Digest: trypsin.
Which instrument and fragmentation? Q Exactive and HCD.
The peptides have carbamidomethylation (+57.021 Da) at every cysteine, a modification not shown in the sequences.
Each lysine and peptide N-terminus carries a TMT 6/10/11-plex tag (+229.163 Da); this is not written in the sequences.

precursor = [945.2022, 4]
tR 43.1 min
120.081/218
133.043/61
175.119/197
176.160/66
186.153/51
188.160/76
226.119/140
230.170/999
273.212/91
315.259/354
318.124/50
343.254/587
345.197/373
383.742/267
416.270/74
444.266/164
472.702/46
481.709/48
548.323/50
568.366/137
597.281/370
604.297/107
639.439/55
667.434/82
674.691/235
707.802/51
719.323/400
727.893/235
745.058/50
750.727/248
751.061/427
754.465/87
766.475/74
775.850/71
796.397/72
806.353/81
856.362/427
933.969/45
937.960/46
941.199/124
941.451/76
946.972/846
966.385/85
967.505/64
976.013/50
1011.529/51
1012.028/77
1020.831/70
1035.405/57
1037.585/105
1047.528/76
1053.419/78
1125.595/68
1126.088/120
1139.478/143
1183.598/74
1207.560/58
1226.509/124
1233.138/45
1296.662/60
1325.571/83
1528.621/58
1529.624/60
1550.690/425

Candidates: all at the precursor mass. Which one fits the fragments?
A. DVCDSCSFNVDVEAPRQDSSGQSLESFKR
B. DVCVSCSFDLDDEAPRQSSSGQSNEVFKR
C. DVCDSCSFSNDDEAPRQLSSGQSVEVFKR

Choice A, DVCDSCSFNVDVEAPRQDSSGQSLESFKR. How many b and y ions match? 18 for A, 7 for B and 8 for C.

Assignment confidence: 99%
What each peak is: 230.170 (whole tag); 751.061 (y18+++ isotope); 719.323 (b4); 345.197 (b1); 383.742 (y4++); 750.727 (y18+++); 674.691 (y16+++); 727.893 (y11++); 120.081 (Imm-F); 175.119 (y1); 444.266 (b2); 1126.088 (y18++ isotope); 604.297 (b3); 966.385 (b6); 806.353 (b5); 1053.419 (b7); 1012.028 (y16++ isotope); 766.475 (y4); 416.270 (a2); 1125.595 (y18++); 967.505 (y15-NH3++); 133.043 (Imm-C(cam)); 1529.624 (b11 isotope); 1528.621 (b11); 1035.405 (b7-H2O); 1011.529 (y16++); 976.013 (y15++); 548.323 (y7++)